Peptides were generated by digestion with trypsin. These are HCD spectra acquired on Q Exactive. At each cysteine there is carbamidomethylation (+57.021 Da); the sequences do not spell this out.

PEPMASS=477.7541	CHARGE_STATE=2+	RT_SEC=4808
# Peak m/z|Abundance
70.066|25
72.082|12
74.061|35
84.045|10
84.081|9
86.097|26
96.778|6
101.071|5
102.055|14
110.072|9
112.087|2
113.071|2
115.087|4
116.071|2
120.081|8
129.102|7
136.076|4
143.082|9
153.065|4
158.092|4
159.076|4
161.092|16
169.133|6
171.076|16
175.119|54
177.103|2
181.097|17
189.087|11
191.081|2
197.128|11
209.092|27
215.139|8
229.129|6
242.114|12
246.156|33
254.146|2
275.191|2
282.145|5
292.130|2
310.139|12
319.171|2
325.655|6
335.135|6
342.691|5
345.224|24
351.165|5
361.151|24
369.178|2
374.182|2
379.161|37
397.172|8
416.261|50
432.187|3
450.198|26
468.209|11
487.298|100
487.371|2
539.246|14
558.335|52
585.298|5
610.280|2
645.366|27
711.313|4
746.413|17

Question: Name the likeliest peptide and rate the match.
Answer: (pyro)-QPTSAAAVAR
Match probability: 99%
Alternatives: none

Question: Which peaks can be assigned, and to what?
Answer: 175.119 -> y1, 246.156 -> y2, 345.224 -> y3, 416.261 -> y4, 487.298 -> y5, 558.335 -> y6, 645.366 -> y7, 746.413 -> y8, 209.092 -> b2, 310.139 -> b3, 397.172 -> b4, 468.209 -> b5, 539.246 -> b6, 610.280 -> b7, 158.092 -> y1-NH3, 229.129 -> y2-NH3, 191.081 -> b2-H2O, 292.130 -> b3-H2O, 379.161 -> b4-H2O, 450.198 -> b5-H2O, 84.045 -> a1, 181.097 -> a2, 282.145 -> a3, 369.178 -> a4, 115.087 -> AA-CO internal, 143.082 -> AA internal, 159.076 -> SA internal, 161.092 -> TS-CO internal, 171.076 -> TS-H2O internal, 189.087 -> TS internal, 70.066 -> Imm-P, 72.082 -> Imm-V, 74.061 -> Imm-T, 101.071 -> Imm-Q, 112.087 -> Imm-R-NH3

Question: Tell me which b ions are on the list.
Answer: b2, b3, b4, b5, b6 and b7.

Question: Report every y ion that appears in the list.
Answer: y1, y2, y3, y4, y5, y6, y7 and y8.

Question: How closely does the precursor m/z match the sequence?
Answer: Referenced to the computed m/z of 477.7538, the error is +0.6 ppm.

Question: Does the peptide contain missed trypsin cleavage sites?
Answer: There are none.